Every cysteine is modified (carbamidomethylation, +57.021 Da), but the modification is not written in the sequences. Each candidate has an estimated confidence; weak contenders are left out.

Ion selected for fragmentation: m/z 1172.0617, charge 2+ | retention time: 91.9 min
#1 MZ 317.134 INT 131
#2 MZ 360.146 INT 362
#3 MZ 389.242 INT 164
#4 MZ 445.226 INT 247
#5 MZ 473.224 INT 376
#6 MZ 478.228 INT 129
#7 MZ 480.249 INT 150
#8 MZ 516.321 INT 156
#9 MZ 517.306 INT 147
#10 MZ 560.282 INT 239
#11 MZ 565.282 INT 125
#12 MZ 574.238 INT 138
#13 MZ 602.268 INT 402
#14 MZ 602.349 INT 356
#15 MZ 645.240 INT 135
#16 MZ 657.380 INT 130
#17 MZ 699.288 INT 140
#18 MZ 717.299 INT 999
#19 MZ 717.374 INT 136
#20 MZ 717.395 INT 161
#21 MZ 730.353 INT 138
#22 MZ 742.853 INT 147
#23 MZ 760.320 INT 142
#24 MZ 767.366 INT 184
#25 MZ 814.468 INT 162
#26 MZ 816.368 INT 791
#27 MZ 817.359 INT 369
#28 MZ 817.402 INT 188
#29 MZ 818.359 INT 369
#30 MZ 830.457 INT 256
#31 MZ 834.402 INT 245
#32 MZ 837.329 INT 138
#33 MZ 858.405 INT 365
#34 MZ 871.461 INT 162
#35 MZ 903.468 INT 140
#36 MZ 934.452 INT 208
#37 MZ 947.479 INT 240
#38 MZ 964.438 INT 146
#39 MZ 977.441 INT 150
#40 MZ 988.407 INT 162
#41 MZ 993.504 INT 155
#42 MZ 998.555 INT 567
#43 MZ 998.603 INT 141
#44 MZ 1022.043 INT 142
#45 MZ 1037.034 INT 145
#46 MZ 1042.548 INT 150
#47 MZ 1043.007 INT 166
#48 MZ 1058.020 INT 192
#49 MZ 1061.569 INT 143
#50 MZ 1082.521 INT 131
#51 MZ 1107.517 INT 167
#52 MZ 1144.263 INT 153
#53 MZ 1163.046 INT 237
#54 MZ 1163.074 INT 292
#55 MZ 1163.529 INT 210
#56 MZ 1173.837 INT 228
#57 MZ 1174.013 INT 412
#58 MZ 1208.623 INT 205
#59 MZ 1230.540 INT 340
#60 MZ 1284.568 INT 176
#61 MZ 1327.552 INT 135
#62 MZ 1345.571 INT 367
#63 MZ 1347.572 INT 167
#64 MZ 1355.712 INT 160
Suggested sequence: PMMIEDVGDELDPALDNVLEK (near certain)
Modifications: none
Precursor mass error: +2.9 ppm
Explained intensity: 43%
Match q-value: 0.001
Measured neutral mass: 2342.109 Da
Stretches of unproven order: P1-M2, G8-D9, E10-L11, P13-A14, N17-V18, L19-K21
Fragment assignments: 360.146 is b(3) | 389.242 is y(3) | 473.224 is b(4) | 602.268 is b(5) | 602.349 is y(5) | 699.288 is b(6)-H2O | 717.299 is b(6) | 717.374 is y(6) | 816.368 is b(7) | 830.457 is y(7) | 988.407 is b(9) | 998.555 is y(9) | 1058.020 is y(19)++ | 1163.046 is precursor-H2O++ | 1163.529 is precursor-NH3++ | 1230.540 is b(11) | 1327.552 is b(12)-H2O | 1345.571 is b(12) | 1355.712 is y(12)

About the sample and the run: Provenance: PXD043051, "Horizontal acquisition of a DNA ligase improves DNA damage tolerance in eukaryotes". Source organism: Adineta vaga. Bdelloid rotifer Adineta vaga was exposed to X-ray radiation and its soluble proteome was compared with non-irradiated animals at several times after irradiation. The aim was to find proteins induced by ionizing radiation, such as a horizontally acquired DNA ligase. Sample details: material: whole animal soluble protein extract. Proteins were digested with trypsin. Mass spectrometer used: timsTOF Pro.